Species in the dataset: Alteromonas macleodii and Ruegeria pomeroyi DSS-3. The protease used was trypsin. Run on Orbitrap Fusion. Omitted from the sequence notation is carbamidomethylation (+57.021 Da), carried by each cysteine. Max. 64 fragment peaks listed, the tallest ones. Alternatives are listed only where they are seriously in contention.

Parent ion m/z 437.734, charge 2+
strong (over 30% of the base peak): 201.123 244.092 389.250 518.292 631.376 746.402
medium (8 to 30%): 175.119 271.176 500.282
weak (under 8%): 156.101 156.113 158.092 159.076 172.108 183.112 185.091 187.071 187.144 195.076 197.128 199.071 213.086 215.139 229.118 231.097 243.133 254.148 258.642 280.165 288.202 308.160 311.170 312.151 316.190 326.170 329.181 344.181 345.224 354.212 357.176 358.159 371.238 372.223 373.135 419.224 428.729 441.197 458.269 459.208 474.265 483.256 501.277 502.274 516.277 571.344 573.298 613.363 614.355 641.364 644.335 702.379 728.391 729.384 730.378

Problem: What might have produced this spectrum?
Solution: GADIETLR (0.99)

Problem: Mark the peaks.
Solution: 175.119 (y1 +R); 288.202 (y2 +L); 389.250 (y3 +T); 518.292 (y4 +E); 631.376 (y5 +I); 316.190 (y5²⁺); 746.402 (y6 +D); 244.092 (b3 +GAD); 357.176 (b4 +I); 158.092 (y1-NH3); 271.176 (y2-NH3); 371.238 (y3-H2O); 372.223 (y3-NH3); 500.282 (y4-H2O); 613.363 (y5-H2O); 614.355 (y5-NH3); 728.391 (y6-H2O); 329.181 (a4); 428.729 (precursor-H2O²⁺); 159.076 (internal AD-CO); 187.071 (internal AD); 187.144 (internal TL-CO); 197.128 (internal TL-H2O); 201.123 (internal DI-CO); 213.086 (internal ET-H2O); 215.139 (internal TL); 229.118 (internal DI); 231.097 (internal ET); 243.133 (internal IE); 326.170 (internal IET-H2O); 344.181 (internal IET); 358.159 (internal DIE); 459.208 (internal DIET)